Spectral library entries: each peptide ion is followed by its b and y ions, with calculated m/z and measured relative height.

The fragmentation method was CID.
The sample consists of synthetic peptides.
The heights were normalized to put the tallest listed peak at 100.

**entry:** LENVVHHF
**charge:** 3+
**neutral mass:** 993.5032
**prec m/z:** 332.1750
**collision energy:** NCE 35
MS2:
mz=152.076 | y=1 | id=y2(2+); mz=166.086 | y=20 | id=y1; mz=220.606 | y=3 | id=y3(2+); mz=243.134 | y=21 | id=b2; mz=270.140 | y=3 | id=y4(2+); mz=303.145 | y=7 | id=y2; mz=319.674 | y=3 | id=y5(2+); mz=346.690 | y=1 | id=b6(2+); mz=357.177 | y=4 | id=b3; mz=376.696 | y=79 | id=y6(2+)
mz=415.219 | y=26 | id=b7(2+); mz=440.204 | y=45 | id=y3; mz=441.217 | y=100 | id=y7(2+); mz=456.245 | y=31 | id=b4; mz=539.273 | y=16 | id=y4; mz=555.314 | y=1 | id=b5; mz=638.341 | y=1 | id=y5; mz=692.373 | y=1 | id=b6

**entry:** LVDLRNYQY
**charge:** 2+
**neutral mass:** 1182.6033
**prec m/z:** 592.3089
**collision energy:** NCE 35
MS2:
mz=182.081 | y=8 | id=y1; mz=213.160 | y=11 | id=b2; mz=299.190 | y=1 | id=b5(2+); mz=310.140 | y=7 | id=y2; mz=328.187 | y=6 | id=b3; mz=428.719 | y=1 | id=y6(2+); mz=437.743 | y=5 | id=b7(2+); mz=441.271 | y=2 | id=b4; mz=473.203 | y=3 | id=y3; mz=486.233 | y=3 | id=y7(2+)
mz=501.772 | y=100 | id=b8(2+); mz=535.767 | y=3 | id=y8(2+); mz=597.372 | y=2 | id=b5; mz=711.415 | y=4 | id=b6; mz=743.347 | y=6 | id=y5; mz=856.431 | y=5 | id=y6; mz=874.478 | y=20 | id=b7; mz=971.458 | y=37 | id=y7; mz=1002.537 | y=26 | id=b8; mz=1070.526 | y=1 | id=y8

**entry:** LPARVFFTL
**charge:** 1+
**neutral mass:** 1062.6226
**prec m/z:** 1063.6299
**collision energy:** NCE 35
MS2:
mz=380.218 | y=1 | id=y3; mz=438.282 | y=14 | id=b4; mz=527.286 | y=1 | id=y4; mz=537.351 | y=3 | id=b5; mz=626.355 | y=1 | id=y5; mz=684.419 | y=5 | id=b6; mz=782.456 | y=12 | id=y6; mz=831.488 | y=10 | id=b7; mz=853.493 | y=10 | id=y7; mz=932.535 | y=25 | id=b8
mz=950.546 | y=100 | id=y8

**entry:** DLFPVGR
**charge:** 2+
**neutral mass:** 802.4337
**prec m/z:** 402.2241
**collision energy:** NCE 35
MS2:
mz=175.119 | y=2 | id=y1; mz=214.634 | y=3 | id=y4(2+); mz=229.118 | y=33 | id=b2; mz=232.140 | y=1 | id=y2; mz=288.169 | y=20 | id=y5(2+); mz=331.209 | y=10 | id=y3; mz=376.187 | y=59 | id=b3; mz=428.262 | y=100 | id=y4; mz=473.239 | y=1 | id=b4; mz=572.308 | y=1 | id=b5
mz=575.330 | y=69 | id=y5; mz=629.329 | y=1 | id=b6

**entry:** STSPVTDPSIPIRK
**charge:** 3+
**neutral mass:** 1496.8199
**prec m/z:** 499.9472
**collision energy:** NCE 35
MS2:
mz=147.113 | y=1 | id=y1; mz=189.087 | y=12 | id=b2; mz=257.179 | y=3 | id=y4(2+); mz=276.119 | y=4 | id=b3; mz=303.214 | y=1 | id=y2; mz=313.721 | y=1 | id=y5(2+); mz=357.237 | y=1 | id=y6(2+); mz=373.172 | y=1 | id=b4; mz=405.763 | y=64 | id=y7(2+); mz=416.298 | y=1 | id=y3
mz=463.277 | y=2 | id=y8(2+); mz=472.240 | y=5 | id=b5; mz=513.351 | y=11 | id=y4; mz=513.801 | y=11 | id=y9(2+); mz=563.335 | y=6 | id=y10(2+); mz=573.288 | y=1 | id=b6; mz=611.861 | y=78 | id=y11(2+); mz=626.435 | y=2 | id=y5; mz=655.377 | y=100 | id=y12(2+); mz=676.364 | y=2 | id=b13(2+)
mz=688.315 | y=4 | id=b7; mz=705.901 | y=3 | id=y13(2+); mz=713.467 | y=1 | id=y6; mz=810.520 | y=3 | id=y7; mz=872.400 | y=1 | id=b9; mz=985.484 | y=1 | id=b10; mz=1026.594 | y=1 | id=y9; mz=1125.663 | y=1 | id=y10

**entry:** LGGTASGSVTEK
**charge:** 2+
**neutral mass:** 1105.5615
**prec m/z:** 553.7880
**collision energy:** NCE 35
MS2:
mz=171.113 | y=4 | id=b2; mz=228.134 | y=4 | id=b3; mz=276.155 | y=3 | id=y2; mz=329.182 | y=12 | id=b4; mz=354.182 | y=5 | id=y7(2+); mz=377.203 | y=16 | id=y3; mz=389.701 | y=1 | id=y8(2+); mz=400.219 | y=14 | id=b5; mz=440.225 | y=1 | id=y9(2+); mz=476.271 | y=5 | id=y4
mz=487.251 | y=7 | id=b6; mz=497.246 | y=4 | id=y11(2+); mz=563.304 | y=9 | id=y5; mz=620.325 | y=61 | id=y6; mz=631.305 | y=1 | id=b8; mz=707.357 | y=100 | id=y7; mz=730.373 | y=4 | id=b9; mz=778.394 | y=73 | id=y8; mz=831.421 | y=2 | id=b10; mz=879.442 | y=10 | id=y9
mz=936.463 | y=23 | id=y10; mz=960.463 | y=4 | id=b11; mz=993.485 | y=18 | id=y11

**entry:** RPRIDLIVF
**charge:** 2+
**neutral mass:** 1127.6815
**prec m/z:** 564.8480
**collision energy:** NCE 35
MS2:
mz=166.086 | y=2 | id=y1; mz=254.161 | y=7 | id=b2; mz=262.177 | y=1 | id=b4(2+); mz=265.155 | y=9 | id=y2; mz=319.690 | y=91 | id=b5(2+); mz=376.232 | y=24 | id=b6(2+); mz=378.239 | y=1 | id=y3; mz=410.262 | y=5 | id=b3; mz=432.774 | y=58 | id=b7(2+); mz=438.271 | y=1 | id=y7(2+)
mz=482.309 | y=100 | id=b8(2+); mz=491.323 | y=45 | id=y4; mz=523.346 | y=2 | id=b4; mz=606.350 | y=1 | id=y5; mz=638.373 | y=15 | id=b5; mz=719.434 | y=1 | id=y6; mz=751.457 | y=1 | id=b6; mz=864.541 | y=5 | id=b7; mz=875.535 | y=7 | id=y7; mz=963.610 | y=4 | id=b8
mz=972.588 | y=6 | id=y8

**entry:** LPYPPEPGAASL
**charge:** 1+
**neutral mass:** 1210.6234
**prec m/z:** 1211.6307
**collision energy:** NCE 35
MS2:
mz=361.208 | y=1 | id=y4; mz=471.260 | y=1 | id=b4; mz=515.282 | y=16 | id=y6; mz=568.313 | y=1 | id=b5; mz=644.325 | y=1 | id=y7; mz=697.356 | y=12 | id=b6; mz=741.378 | y=3 | id=y8; mz=794.408 | y=1 | id=b7; mz=838.430 | y=100 | id=y9; mz=851.430 | y=1 | id=b8
mz=922.467 | y=4 | id=b9; mz=993.504 | y=6 | id=b10; mz=1001.494 | y=12 | id=y10; mz=1080.536 | y=6 | id=b11; mz=1098.547 | y=4 | id=y11

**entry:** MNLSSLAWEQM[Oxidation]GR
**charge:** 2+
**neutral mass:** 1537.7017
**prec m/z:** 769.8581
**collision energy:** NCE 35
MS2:
mz=232.140 | y=1 | id=y2; mz=246.091 | y=9 | id=b2; mz=359.175 | y=23 | id=b3; mz=379.176 | y=7 | id=y3; mz=446.207 | y=5 | id=b4; mz=447.200 | y=6 | id=y7(2+); mz=503.742 | y=3 | id=y8(2+); mz=507.234 | y=31 | id=y4; mz=533.239 | y=6 | id=b5; mz=547.258 | y=2 | id=y9(2+)
mz=636.277 | y=52 | id=y5; mz=646.323 | y=22 | id=b6; mz=647.316 | y=21 | id=y11(2+); mz=704.338 | y=23 | id=y12(2+); mz=717.360 | y=13 | id=b7; mz=822.356 | y=100 | id=y6; mz=893.393 | y=64 | id=y7; mz=903.439 | y=15 | id=b8; mz=1006.477 | y=26 | id=y8; mz=1032.482 | y=12 | id=b9
mz=1093.510 | y=45 | id=y9; mz=1160.541 | y=12 | id=b10; mz=1180.542 | y=38 | id=y10; mz=1293.626 | y=9 | id=y11; mz=1307.576 | y=3 | id=b11; mz=1364.597 | y=8 | id=b12; mz=1407.669 | y=2 | id=y12

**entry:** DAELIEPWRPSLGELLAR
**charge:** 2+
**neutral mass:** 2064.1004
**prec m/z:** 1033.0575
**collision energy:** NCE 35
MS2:
mz=316.114 | y=1 | id=b3; mz=359.240 | y=1 | id=y3; mz=429.198 | y=4 | id=b4; mz=472.324 | y=7 | id=y4; mz=478.282 | y=1 | id=y9(2+); mz=542.282 | y=1 | id=b5; mz=556.333 | y=1 | id=y10(2+); mz=601.367 | y=1 | id=y5; mz=604.309 | y=1 | id=b10(2+); mz=649.372 | y=1 | id=y11(2+)
mz=658.388 | y=3 | id=y6; mz=671.325 | y=3 | id=b6; mz=697.899 | y=44 | id=y12(2+); mz=704.367 | y=1 | id=b12(2+); mz=762.420 | y=5 | id=y13(2+); mz=768.377 | y=1 | id=b7; mz=771.472 | y=4 | id=y7; mz=797.399 | y=1 | id=b14(2+); mz=818.962 | y=1 | id=y14(2+); mz=853.941 | y=2 | id=b15(2+)
mz=858.504 | y=2 | id=y8; mz=875.504 | y=37 | id=y15(2+); mz=910.483 | y=2 | id=b16(2+); mz=940.025 | y=3 | id=y16(2+); mz=954.457 | y=2 | id=b8; mz=955.557 | y=24 | id=y9; mz=975.544 | y=100 | id=y17(2+); mz=1110.558 | y=6 | id=b9; mz=1111.658 | y=3 | id=y10; mz=1207.611 | y=2 | id=b10
mz=1294.643 | y=2 | id=b11; mz=1297.738 | y=1 | id=y11; mz=1394.790 | y=1 | id=y12; mz=1407.727 | y=1 | id=b12; mz=1464.748 | y=3 | id=b13; mz=1523.833 | y=1 | id=y13; mz=1593.791 | y=8 | id=b14; mz=1636.917 | y=1 | id=y14; mz=1706.875 | y=1 | id=b15; mz=1750.001 | y=1 | id=y15
mz=1819.959 | y=2 | id=b16; mz=1890.996 | y=4 | id=b17